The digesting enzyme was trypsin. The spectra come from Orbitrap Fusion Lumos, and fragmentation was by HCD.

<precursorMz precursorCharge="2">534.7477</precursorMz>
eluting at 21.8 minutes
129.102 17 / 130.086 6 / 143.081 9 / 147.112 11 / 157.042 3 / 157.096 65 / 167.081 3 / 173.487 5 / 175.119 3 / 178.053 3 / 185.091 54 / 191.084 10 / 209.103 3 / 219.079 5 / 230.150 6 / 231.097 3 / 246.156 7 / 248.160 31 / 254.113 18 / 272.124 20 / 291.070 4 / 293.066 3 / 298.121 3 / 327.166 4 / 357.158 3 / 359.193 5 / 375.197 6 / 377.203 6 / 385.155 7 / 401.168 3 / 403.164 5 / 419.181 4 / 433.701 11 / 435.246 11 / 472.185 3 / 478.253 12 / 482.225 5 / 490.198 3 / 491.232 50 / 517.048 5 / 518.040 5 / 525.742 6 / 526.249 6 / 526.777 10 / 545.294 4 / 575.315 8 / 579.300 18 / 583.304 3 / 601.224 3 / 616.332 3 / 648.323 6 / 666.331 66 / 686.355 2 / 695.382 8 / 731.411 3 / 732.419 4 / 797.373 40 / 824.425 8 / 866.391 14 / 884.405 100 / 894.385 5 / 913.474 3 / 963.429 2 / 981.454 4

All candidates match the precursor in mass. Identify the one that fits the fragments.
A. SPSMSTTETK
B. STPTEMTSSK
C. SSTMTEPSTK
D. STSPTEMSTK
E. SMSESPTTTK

A; SPSMSTTETK. b and y ions that find a matching peak: 14 for A, 3 for B, 4 for C, 4 for D and 5 for E.

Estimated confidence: very high
Labelled peaks: y8 = 884.405 | y6 = 666.331 | a2 = 157.096 | b2 = 185.091 | y9²⁺ = 491.232 | y7 = 797.373 | y2 = 248.160 | b3 = 272.124 | b3-H2O = 254.113 | y5 = 579.300 | y1-H2O = 129.102 | y8-H2O = 866.391 | y4 = 478.253 | y1 = 147.112 | y8-H2O²⁺ = 433.701 | internal SM-CO = 191.084 | b4-H2O = 385.155 | precursor-H2O²⁺ iso1 = 526.249 | y3 = 377.203 | y6-H2O = 648.323 | y1-NH3 = 130.086 | y2-H2O = 230.150 | precursor-H2O²⁺ = 525.742 | b4 = 403.164 | y3-H2O = 359.193 | y9-H2O²⁺ = 482.225 | internal SM = 219.079 | y9 = 981.454 | internal STTE = 419.181 | b5 = 490.198 | b5-H2O = 472.185 | internal TE = 231.097 | b2-H2O = 167.081